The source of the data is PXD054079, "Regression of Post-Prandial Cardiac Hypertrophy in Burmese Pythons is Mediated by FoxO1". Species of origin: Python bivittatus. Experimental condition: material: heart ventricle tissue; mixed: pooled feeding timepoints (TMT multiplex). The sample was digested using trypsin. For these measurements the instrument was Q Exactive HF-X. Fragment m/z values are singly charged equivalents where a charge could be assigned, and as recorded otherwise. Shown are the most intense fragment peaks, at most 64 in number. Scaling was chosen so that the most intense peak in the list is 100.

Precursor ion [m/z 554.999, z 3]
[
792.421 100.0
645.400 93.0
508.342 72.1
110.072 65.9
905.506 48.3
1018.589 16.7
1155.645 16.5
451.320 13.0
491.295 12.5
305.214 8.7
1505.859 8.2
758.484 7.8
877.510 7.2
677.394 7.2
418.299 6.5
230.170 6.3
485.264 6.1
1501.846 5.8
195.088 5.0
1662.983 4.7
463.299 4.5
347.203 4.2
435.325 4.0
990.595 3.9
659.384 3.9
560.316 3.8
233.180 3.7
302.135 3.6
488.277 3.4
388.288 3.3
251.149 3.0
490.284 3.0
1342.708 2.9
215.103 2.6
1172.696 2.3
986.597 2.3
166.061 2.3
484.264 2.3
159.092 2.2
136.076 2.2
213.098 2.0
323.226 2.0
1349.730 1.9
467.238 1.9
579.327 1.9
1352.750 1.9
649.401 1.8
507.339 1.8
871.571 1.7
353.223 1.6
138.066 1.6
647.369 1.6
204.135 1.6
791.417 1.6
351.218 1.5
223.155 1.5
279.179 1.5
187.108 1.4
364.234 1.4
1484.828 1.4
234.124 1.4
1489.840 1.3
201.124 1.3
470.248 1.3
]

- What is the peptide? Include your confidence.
  (tmtpro)-WSVDLIHGK(tmtpro)
Assignment confidence: firm, 99%

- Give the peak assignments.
    792.421 b4
  645.400 y3
  508.342 y2
  110.072 imm. H
  905.506 b5
  1018.589 b6
  1155.645 b7
  451.320 y1
  491.295 b1
  305.214 intact tag
  758.484 y4
  877.510 a5
  677.394 b3
  195.088 internal HG
  1662.983 p
  463.299 a1
  990.595 a6
  659.384 b3-H2O
  560.316 b2-H2O
  302.135 internal SVD
  251.149 internal IH
  215.103 internal VD
  1172.696 y8
  986.597 y6
  159.092 imm. W
  649.401 a3
  871.571 y5
  223.155 internal IH-CO
  187.108 internal SV
  364.234 internal LIH

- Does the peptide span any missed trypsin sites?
  There are none.